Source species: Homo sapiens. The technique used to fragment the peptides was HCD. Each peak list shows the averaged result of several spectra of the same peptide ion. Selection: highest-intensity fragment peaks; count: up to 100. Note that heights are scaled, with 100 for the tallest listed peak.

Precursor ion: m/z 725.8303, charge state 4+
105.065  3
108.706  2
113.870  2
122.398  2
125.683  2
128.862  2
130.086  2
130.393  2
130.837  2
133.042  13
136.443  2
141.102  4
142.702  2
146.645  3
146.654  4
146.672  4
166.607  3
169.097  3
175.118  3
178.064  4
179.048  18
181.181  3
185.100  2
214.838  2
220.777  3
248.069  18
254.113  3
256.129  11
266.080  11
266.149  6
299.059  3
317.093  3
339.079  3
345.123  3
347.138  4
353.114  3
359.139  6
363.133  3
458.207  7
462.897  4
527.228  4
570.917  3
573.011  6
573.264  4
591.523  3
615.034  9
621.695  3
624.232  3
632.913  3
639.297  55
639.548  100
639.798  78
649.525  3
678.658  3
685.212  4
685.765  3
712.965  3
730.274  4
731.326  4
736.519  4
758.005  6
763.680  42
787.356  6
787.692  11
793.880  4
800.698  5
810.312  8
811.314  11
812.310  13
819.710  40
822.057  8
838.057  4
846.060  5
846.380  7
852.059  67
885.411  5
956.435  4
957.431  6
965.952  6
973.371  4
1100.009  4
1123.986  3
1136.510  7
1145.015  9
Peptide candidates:
1. SC(+57.02)VPPAPC(+57.02)TPC(+57.02)APRPRC(+57.02)GPC(+57.02)NSFVR | 0.90
Monoisotopic mass: 2899.2921 Da
Bonds covered: 8 of 24
From protein: Keratin, type I cuticular Ha1 (KRT31, Q15323)
Position in protein: 392-416
Taxon: Homo sapiens
Fragment ions: 639.548 [y22(4+) 13C]; 639.798 [y22(4+) 13C2]; 852.059 [y22(3+)]; 639.297 [y22(4+)]; 763.680 [y19(3+)]; 819.710 [y21(3+)]; 248.069 [b2]; 133.042 [imm(C(cam))]; 787.692 [y20(3+) 13C]; 1145.015 [y19(2+)]; 1136.510 [y19-17(2+)]; 266.149 [int(PPA)]; 787.356 [y20(3+)]; 957.431 [y16-17(2+)]; 965.952 [y16(2+)]; 359.139 [int(PC(+57.02)T)]; 347.138 [b3]; 731.326 [y18(3+)]; 527.228 [int(PAPC(+57.02)T)]; 175.118 [y1]